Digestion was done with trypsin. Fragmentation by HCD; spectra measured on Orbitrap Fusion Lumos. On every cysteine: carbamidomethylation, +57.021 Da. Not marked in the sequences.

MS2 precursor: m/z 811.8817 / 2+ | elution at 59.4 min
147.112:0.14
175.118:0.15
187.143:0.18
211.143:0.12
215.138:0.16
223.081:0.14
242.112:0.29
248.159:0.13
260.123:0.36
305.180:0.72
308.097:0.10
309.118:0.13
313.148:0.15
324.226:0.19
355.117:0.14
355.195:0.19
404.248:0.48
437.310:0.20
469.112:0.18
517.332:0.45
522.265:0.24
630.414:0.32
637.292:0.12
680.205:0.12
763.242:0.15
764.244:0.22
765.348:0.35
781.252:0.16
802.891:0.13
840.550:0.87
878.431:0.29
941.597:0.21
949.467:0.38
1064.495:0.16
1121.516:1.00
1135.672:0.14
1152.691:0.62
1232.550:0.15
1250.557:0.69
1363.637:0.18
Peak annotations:
| m/z | ion |
|---|---|
| 175.118 | y1 +R |
| 522.265 | y4 +FAE |
| 637.292 | y5 +D |
| 765.348 | y6 +Q |
| 878.431 | y7 +I |
| 949.467 | y8 +A |
| 1064.495 | y9 +D |
| 1121.516 | y10 +G |
| 1250.557 | y11 +E |
| 1363.637 | y12 +L |
| 260.123 | b3 +SAT |
| 1232.550 | y11-H2O |
| 242.112 | b3-H2O |
| 355.195 | b4-H2O |
| 187.143 | internal TL-CO |
| 215.138 | internal TL |
Potential peptides:
- SATLEGDAIQDFAER, 0.99
Chemical formula: C68H107N19O27
Monoisotopic mass: 1621.7584 Da
Precursor error: -5.9 ppm
Explained intensity: 44%
Bond coverage: 10 of 14
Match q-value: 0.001
Order taken from the database: S1-T3, F12-E14